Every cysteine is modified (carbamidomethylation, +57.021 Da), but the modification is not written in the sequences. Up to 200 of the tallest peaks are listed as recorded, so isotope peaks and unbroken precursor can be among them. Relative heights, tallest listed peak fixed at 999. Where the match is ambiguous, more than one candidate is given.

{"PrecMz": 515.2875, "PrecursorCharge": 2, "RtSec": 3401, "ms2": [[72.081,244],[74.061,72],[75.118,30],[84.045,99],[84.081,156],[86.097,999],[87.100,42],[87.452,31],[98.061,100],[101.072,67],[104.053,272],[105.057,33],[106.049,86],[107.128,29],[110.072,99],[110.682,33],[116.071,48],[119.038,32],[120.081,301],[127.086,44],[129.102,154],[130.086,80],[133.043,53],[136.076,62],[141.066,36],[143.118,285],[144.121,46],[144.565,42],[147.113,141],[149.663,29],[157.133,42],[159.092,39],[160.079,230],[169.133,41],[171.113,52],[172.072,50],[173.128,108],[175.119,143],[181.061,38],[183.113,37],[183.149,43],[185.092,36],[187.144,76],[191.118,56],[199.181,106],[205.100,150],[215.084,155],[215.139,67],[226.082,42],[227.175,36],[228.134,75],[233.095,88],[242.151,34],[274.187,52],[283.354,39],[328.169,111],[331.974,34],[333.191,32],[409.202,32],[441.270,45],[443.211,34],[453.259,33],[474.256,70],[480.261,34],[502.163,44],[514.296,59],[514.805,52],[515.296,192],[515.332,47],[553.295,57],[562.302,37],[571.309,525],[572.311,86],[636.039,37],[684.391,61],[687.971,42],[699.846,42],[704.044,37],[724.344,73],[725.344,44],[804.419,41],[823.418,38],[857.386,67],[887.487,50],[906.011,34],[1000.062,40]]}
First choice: MTILPPTEK - 0.98
PTMs: none; Monoisotopic mass: 1028.5576 Da; Precursor mass error: +2.7 ppm; Matched intensity: 43%; Cleavages seen: 5 of 8; Precursor neutral mass: 1028.560 Da
Annotated peaks:
  86.097 L/I immonium
  571.309 y5+
  104.053 M immonium
  84.081 K-NH3 immonium
  215.084 b2-H2O+
  129.102 y1-H2O+
  205.100 a2+
  147.113 y1+
  328.169 b3-H2O+
  84.045 E-H2O immonium
  233.095 b2+
  572.311 y5+ iso1
  130.086 y1-NH3+
  74.061 T immonium
  474.256 y4+
  684.391 y6+
  553.295 y5-H2O+
  87.100 L/I immonium iso1
  105.057 M immonium iso1

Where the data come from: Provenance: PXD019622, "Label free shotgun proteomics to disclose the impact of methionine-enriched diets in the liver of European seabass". Sample source (organism): Dicentrarchus labrax. European seabass juveniles were fed plant-based diets with four dietary methionine levels (0.77%, 1%, 1.36% and 1.66% w/w; 1% is the reference diet) for 85 days in triplicate tanks. Liver proteomes of three fish per tank (nine per diet) were compared by label-free shotgun proteomics to assess the hepatic response to methionine supplementation. The sample: material: liver; time: 85 days of feeding. The peptides result from digestion with trypsin. Instrument for these spectra: Q Exactive.